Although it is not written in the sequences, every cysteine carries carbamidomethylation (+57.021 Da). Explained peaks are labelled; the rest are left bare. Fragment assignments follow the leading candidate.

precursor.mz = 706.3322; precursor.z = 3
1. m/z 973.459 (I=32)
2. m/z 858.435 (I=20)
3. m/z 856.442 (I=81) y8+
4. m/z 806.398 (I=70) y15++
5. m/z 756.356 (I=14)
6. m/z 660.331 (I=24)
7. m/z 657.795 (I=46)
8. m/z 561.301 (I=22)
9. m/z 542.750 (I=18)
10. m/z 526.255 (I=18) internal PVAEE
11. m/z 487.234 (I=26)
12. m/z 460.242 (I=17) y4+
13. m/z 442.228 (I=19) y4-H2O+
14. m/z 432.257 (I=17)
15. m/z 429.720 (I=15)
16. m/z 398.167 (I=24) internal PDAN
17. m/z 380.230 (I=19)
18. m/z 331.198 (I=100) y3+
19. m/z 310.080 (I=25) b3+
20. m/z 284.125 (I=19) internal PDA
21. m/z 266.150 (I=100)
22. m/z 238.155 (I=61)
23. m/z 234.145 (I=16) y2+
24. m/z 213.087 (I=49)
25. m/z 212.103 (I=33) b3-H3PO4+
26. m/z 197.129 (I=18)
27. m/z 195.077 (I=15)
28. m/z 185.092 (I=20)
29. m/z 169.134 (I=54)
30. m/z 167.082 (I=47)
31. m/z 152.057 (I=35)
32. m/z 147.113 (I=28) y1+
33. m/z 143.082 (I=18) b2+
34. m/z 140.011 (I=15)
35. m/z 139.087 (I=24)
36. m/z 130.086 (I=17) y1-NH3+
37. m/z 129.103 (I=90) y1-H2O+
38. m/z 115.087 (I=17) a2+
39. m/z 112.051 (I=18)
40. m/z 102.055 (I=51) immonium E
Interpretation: AAS(ph)PVPDANTEKPVAEEPSK
Est. probability: 90%
Formula: C87H142N23O36P
Calculated mass: 2115.9725 Da
Mass error: +1.1 ppm
Backbone bonds with an ion: 8 of 19
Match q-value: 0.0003
Order not shown by the fragments: P4-V5, P6-K12, P13-E16

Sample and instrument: Derived from Neurospora crassa. Conditions of this sample: strain: FGSC 2489; genotype: wild type; medium: Vogel's salts, pre-grown on 2% sucrose; treatment: D-glucose; dose: 2 mM; time: 2 minute; extract: IMAC phosphopeptide enrichment. Cleavage enzyme: trypsin. Acquisition instrument: Q Exactive.